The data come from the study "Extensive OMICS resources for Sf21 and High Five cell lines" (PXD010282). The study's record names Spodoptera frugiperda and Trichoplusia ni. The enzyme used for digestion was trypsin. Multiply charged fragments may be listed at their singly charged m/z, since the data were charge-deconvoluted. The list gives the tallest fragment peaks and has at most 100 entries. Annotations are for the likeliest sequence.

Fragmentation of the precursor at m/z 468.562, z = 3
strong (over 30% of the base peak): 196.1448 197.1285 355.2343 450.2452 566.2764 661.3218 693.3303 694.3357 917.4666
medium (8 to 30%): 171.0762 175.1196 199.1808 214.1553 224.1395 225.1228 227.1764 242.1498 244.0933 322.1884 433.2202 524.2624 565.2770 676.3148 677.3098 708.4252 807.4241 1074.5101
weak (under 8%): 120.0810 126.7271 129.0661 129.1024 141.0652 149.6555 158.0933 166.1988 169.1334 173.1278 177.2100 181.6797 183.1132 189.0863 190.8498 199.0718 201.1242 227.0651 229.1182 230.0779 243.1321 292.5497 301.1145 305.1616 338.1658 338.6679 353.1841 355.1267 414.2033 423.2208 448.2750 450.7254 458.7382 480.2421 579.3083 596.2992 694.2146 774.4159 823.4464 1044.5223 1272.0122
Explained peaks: y1-NH3 = 158.0933 | y1 = 175.1196 | a2 = 189.0863 | b2-H2O = 199.0718 | y6^2+ = 423.2208 | y7^2+ = 480.2421 | y3 = 524.2624 | y4 = 661.3218 | y5 = 774.4159 | y8 = 1074.5101
Ranking: {"ESLDNAIHWYR": "very likely"}
PTMs: none; Monoisotopic mass: 1402.6630 Da; Share of listed intensity explained: 14%; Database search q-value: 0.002; Neutral mass: 1402.664 Da